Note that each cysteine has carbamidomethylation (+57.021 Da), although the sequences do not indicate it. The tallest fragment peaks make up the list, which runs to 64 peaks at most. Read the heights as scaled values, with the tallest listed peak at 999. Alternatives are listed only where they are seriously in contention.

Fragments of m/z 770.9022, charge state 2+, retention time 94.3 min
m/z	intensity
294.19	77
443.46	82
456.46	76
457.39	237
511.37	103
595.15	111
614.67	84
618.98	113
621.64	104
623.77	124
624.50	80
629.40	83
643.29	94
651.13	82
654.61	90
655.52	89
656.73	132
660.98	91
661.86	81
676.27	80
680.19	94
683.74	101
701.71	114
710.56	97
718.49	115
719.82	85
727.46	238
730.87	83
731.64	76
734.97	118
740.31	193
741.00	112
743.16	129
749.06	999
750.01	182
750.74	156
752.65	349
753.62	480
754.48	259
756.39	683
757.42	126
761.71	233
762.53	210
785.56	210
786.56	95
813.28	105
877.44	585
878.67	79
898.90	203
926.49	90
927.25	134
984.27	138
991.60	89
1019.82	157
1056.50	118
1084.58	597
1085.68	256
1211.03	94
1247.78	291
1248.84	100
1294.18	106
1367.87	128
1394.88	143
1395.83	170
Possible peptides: {"LADRSLELGEYFK": "99%"}
PTMs: none
Share of listed intensity explained: 26%
Backbone bonds with an ion: 8 of 12
Stretches of unproven order: L1-D3, S5-L6, G9-E10
Assignments:
294.19	77	y2
443.46	82	y7(2+)
456.46	76	b4
457.39	237	y3
511.37	103	?
595.15	111	?
614.67	84	?
618.98	113	?
621.64	104	y10(2+)
623.77	124	?
624.50	80	?
629.40	83	?
643.29	94	y5
651.13	82	?
654.61	90	?
655.52	89	?
656.73	132	?
660.98	91	?
661.86	81	?
676.27	80	?
680.19	94	?
683.74	101	?
701.71	114	?
710.56	97	?
718.49	115	?
719.82	85	?
727.46	238	?
730.87	83	?
731.64	76	?
734.97	118	?
740.31	193	?
741.00	112	?
743.16	129	?
749.06	999	?
750.01	182	?
750.74	156	?
752.65	349	?
753.62	480	?
754.48	259	?
756.39	683	y6
757.42	126	y6 isotope
761.71	233	?
762.53	210	?
785.56	210	b7
786.56	95	b7 isotope
813.28	105	?
877.44	585	?
878.67	79	?
898.90	203	?
926.49	90	?
927.25	134	?
984.27	138	?
991.60	89	?
1019.82	157	?
1056.50	118	?
1084.58	597	b10
1085.68	256	?
1211.03	94	?
1247.78	291	b11
1248.84	100	b11 isotope
1294.18	106	?
1367.87	128	?
1394.88	143	b12
1395.83	170	?

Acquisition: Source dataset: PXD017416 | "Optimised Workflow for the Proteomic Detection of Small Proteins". Source species: Bacillus subtilis subsp. subtilis str. 168. Conditions of this sample: strain: 168 trp+; material: cells; extract: Lys-C digest; method: LTQ Orbitrap Elite, CID. The method of fragmentation was CID. Fragment tolerance: 0.5 m/z.